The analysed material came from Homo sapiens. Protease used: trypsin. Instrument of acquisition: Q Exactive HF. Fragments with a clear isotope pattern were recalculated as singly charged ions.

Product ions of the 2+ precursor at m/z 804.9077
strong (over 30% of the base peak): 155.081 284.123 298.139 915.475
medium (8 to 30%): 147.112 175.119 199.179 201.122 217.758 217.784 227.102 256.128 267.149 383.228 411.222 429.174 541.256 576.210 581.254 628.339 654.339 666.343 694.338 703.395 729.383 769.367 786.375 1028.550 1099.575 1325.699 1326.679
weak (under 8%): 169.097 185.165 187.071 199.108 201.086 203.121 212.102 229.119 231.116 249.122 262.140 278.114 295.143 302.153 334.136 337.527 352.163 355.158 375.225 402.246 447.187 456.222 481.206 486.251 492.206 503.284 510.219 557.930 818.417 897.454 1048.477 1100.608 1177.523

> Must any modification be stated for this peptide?
No reportable modification.

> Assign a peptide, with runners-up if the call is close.
PGEPEALPDSLQLDK
How sure: secure
Runners-up: n/a

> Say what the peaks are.
  147.112 y1
  262.140 y2
  375.225 y3
  503.284 y4
  703.395 y6
  818.417 y7
  915.475 y8
  1028.550 y9
  1325.699 y12
  155.081 b2
  284.123 b3
  510.219 b5
  581.254 b6
  694.338 b7
  486.251 y4-NH3
  897.454 y8-H2O
  654.339 y12-H2O^2+
  492.206 b5-H2O
  256.128 a3
  666.343 a7
  187.071 int. GE
  199.108 int. EP-CO
  201.086 int. EA
  201.122 int. SL
  227.102 int. EP
  229.119 int. LD
  298.139 int. PEA
  411.222 int. PEAL

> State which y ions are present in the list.
y1, y2, y3, y4, y6, y7, y8, y9 and y12.

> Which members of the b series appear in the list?
b2, b3, b5, b6 and b7.